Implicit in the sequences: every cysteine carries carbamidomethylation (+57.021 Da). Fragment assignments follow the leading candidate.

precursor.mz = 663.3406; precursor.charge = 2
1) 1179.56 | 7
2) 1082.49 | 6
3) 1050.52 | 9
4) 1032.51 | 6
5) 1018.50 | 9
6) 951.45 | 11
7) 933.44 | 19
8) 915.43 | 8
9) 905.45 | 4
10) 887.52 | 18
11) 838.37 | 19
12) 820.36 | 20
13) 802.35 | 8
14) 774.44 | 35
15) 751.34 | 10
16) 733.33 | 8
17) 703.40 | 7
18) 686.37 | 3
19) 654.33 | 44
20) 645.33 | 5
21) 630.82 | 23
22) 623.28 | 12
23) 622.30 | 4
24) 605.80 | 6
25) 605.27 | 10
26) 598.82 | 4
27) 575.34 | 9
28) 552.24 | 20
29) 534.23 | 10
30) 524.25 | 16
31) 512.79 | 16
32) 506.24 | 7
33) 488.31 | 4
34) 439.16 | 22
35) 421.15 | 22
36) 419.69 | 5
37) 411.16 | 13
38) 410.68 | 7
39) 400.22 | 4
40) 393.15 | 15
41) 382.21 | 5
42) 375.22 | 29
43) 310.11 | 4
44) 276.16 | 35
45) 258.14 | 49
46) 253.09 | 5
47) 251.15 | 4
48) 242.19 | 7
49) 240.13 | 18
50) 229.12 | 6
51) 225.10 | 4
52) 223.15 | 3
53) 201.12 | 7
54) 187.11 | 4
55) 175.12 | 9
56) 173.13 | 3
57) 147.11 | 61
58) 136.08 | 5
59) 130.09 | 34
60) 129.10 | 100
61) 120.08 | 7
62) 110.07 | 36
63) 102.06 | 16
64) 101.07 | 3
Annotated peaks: 147.11 (y1 +K), 276.16 (y2 +E), 375.22 (y3 +V), 488.31 (y4 +I), 575.34 (y5 +S), 703.40 (y6 +Q), 774.44 (y7 +A), 887.52 (y8 +L), 512.79 (y9(2+) +H), 598.82 (y11(2+) +GD), 439.16 (b4), 552.24 (b5 +L), 623.28 (b6 +A), 751.34 (b7 +Q), 838.37 (b8 +S), 419.69 (b8(2+)), 951.45 (b9 +I), 1050.52 (b10 +V), 1179.56 (b11 +E), 129.10 (y1-H2O), 130.09 (y1-NH3), 258.14 (y2-H2O), 686.37 (y6-NH3), 421.15 (b4-H2O), 534.23 (b5-H2O), 605.27 (b6-H2O), 733.33 (b7-H2O), 820.36 (b8-H2O), 410.68 (b8-H2O(2+)), 933.44 (b9-H2O), 1032.51 (b10-H2O), 102.06 (a1), 411.16 (a4), 524.25 (a5), 654.33 (prec-H2O(2+)), 173.13 (internal-SI-CO), 201.12 (internal-SI), 223.15 (internal-HL-CO), 225.10 (internal-DH-CO), 229.12 (internal-VE), 251.15 (internal-HL), 253.09 (internal-DH), 310.11 (internal-GDH), 400.22 (internal-LAQS), 101.07 (immonium Q), 110.07 (immonium H)
Ranked matches:
1. EGDHLAQSIVEK - 99%
Molecular formula: C56H92N16O21 | Theoretical neutral mass: 1324.6623 Da | Precursor mass error: +3.3 ppm | Matched intensity: 84% | Source protein: ROK family protein (Cthe_0390, A3DCE9) | Protein positions: 309-320 | Protein's organism: Acetivibrio thermocellus

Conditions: Recorded for this sample: organism: SEM1b microbial consortium (Ruminiclostridium thermocellum, Coprothermobacter proteolyticus, Methanothermobacter thermautotrophicus and others); material: cells from culture; medium: spruce cellulose medium; time: 23 h. Enzymatic digestion was performed using trypsin. The fragmentation method was HCD, and the measurements were made on Q Exactive.